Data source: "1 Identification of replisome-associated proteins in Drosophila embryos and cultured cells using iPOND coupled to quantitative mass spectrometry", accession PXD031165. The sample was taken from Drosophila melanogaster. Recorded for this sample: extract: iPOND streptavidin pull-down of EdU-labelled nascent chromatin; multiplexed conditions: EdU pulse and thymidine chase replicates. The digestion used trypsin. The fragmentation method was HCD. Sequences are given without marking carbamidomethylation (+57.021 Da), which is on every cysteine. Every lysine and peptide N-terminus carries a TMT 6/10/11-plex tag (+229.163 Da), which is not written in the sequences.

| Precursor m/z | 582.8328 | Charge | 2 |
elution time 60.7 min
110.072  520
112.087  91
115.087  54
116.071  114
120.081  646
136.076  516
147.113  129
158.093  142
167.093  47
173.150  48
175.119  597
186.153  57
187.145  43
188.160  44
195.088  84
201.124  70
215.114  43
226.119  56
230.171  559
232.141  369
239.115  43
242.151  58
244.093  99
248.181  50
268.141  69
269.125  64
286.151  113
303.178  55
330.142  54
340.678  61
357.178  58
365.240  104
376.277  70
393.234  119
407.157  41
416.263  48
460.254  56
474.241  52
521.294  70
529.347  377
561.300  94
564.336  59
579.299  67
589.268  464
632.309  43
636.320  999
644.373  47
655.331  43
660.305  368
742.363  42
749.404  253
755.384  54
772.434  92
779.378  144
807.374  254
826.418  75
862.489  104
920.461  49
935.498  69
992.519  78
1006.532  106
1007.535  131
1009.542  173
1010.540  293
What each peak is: 175.119 is y1 +R | 303.178 is y2 +Q | 416.263 is y3 +L | 529.347 is y4 +I | 644.373 is y5 +D | 772.434 is y6 +Q | 393.234 is b1 +Y | 521.294 is b2 +Q | 636.320 is b3 +D | 749.404 is b4 +I | 862.489 is b5 +L | 158.093 is y1-17 | 286.151 is y2-17 | 365.240 is a1 | 357.178 is int QDI | 112.087 is imm R-17 | 136.076 is imm Y | 230.171 is intact tag
Interpretation: YQDILQR
Assignment confidence: high, 99%
PTMs: only the fixed ones | Molecular formula: C49[13C]4H86N13[15N]O15 | Theoretical neutral mass: 1163.6502 Da | Mass error: +0.8 ppm | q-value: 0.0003 | Order not fixed by the main ion series: none